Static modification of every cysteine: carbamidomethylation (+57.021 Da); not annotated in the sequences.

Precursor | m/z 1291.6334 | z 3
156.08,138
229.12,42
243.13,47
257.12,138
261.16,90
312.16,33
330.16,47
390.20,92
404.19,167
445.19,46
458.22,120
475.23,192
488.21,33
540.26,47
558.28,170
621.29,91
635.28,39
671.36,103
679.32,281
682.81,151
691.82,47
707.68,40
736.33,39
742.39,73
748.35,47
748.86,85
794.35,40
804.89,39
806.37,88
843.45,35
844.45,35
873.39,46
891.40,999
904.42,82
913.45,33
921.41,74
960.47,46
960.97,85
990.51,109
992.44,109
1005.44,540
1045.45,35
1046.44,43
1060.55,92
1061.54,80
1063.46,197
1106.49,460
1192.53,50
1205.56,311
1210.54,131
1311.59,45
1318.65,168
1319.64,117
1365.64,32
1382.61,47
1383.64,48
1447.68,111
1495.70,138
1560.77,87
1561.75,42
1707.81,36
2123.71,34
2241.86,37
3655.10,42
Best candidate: ITQDYGQDAAFTAILDTLDIFLEIVTNPDGFAFTH, 0.95
Theoretical neutral mass: 3871.8833 Da
Precursor mass error: -1.3 ppm
Bond coverage: 24 of 34
Order taken from the database: I1-D4, G6-Q7, L15-I20, G30-F31
Identified fragments:
mz,ion
156.08,y1
229.12,internal LD
243.13,internal LE
257.12,y2
261.16,internal IF
312.16,internal LDT-H2O
330.16,internal LDT
390.20,internal FLE
404.19,y3
445.19,internal DTLD
458.22,b4
475.23,y4
488.21,internal PDGFA
621.29,b5
635.28,internal PDGFAF
679.32,y6
794.35,y7
806.37,b7
873.39,y8-H2O
891.40,y8
921.41,b8
992.44,b9
1005.44,y9
1045.45,b10-H2O
1046.44,b10-NH3
1063.46,b10
1106.49,y10
1192.53,b11-H2O
1205.56,y11
1210.54,b11
1311.59,b12
1318.65,y12
1382.61,b13
1447.68,y13
1495.70,b14
1560.77,y14
1707.81,y15

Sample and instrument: Biological source: Homo sapiens. Tandem mass spectra were obtained by HCD.